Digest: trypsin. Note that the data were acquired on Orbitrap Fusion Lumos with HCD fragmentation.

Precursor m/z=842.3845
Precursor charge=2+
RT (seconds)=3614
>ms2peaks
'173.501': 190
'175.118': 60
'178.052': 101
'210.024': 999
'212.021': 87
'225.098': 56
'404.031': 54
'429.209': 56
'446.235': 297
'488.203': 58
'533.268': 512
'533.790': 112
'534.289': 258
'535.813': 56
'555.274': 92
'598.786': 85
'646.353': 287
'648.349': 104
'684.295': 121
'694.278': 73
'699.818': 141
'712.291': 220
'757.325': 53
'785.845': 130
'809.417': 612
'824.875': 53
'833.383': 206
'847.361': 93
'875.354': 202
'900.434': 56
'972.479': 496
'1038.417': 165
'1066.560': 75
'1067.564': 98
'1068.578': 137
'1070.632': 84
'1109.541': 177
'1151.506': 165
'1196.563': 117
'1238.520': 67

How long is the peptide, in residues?
15 amino acid residues.

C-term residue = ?
Arginine, written R.

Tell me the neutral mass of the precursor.
Take the m/z, subtract 1.00728, multiply what remains by 2, and you get 1682.754 Da.

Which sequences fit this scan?
LGDSDSHYYISPSSR
How sure: 0.99
Other possibilities: none close

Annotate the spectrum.
y1: 175.12
internal-SH: 225.10
y4-NH3: 429.21
y4: 446.24
b5: 488.20
y5: 533.27
y9(2+): 555.27
y10(2+): 598.79
y6: 646.35
a7: 684.30
b7-H2O: 694.28
y12(2+): 699.82
b7: 712.29
y13(2+): 757.33
y14(2+): 785.85
y7: 809.42
prec-H2O(2+): 833.38
a8: 847.36
b8: 875.35
y8: 972.48
b9: 1038.42
y9: 1109.54
b10: 1151.51
y10: 1196.56
b11: 1238.52

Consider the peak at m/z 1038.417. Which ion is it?
m/z 1038.417 is labelled b9, which refers to the first 9 residues (LGDSDSHYY), charge 1+.

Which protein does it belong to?
Guanine nucleotide exchange factor for Rab-3A (Rab3il1, Q8VDV3), residues 318 to 332.